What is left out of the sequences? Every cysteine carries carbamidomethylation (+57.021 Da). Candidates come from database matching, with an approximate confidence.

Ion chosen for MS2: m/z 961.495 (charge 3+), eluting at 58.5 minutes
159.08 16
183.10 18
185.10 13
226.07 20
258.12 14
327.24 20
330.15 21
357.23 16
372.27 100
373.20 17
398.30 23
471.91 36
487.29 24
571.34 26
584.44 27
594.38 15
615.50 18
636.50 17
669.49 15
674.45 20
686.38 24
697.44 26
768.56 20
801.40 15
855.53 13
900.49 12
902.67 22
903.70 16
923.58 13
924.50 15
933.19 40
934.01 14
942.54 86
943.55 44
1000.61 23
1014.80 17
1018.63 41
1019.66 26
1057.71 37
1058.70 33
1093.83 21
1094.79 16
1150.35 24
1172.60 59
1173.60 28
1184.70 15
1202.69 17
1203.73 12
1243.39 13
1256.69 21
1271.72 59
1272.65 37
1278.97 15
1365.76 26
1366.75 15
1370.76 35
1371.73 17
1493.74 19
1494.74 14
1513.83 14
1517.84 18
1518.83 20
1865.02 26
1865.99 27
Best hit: KVVAWLASYPSYFVVDDPTEKDPQK 99%
Elemental formula: C135H200N30O40
Share of listed intensity explained: 75%
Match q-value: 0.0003
Protein: Uncharacterized protein (Tb06.28P18.1040, Q585M2)
Protein positions: 441-465
Organism: Trypanosoma brucei
Residues whose order the peaks leave open: K1-V3, P10-S11, P18-E20, P23-K25
Explained peaks: y3 (372.27) | y4 (487.29) | y5 (615.50) | y8 (942.54) | y8++ (471.91) | y9 (1057.71) | y10 (1172.60) | y11 (1271.72) | y11++ (636.50) | y12 (1370.76) | y13 (1517.84) | y16 (1865.02) | y16++ (933.19) | y17++ (1014.80) | y19++ (1093.83) | y20++ (1150.35) | y21++ (1243.39) | y22++ (1278.97) | b3 (327.24) | b4 (398.30) | b5 (584.44) | b6 (697.44) | b7 (768.56) | b8 (855.53) | b9 (1018.63) | b11 (1202.69) | b12 (1365.76) | y2-NH3 (258.12) | b9-H2O (1000.61) | b11-H2O (1184.70) | b12-H2O++ (674.45) | a6 (669.49) | imm. W (159.08) | y3 iso1 (373.20) | y8 iso1 (943.55) | y10 iso1 (1173.60) | b11 iso1 (1203.73) | y11 iso1 (1272.65) | b12 iso1 (1366.75) | y12 iso1 (1371.73) | y13 iso1 (1518.83) | y16 iso1 (1865.99)

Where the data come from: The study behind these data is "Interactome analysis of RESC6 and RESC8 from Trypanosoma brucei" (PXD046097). The sample comes from Trypanosoma brucei. Sample details: strain: procyclic form 29-13; material: mitochondrial extract; extract: streptavidin pulldown of biotinylated proteins; genotype: RESC6-TurboID, RESC14 RNAi. Protease used: trypsin. Instrument = Orbitrap Fusion Lumos; fragmentation = HCD. The fragment scans are low resolution (about ±0.5 m/z).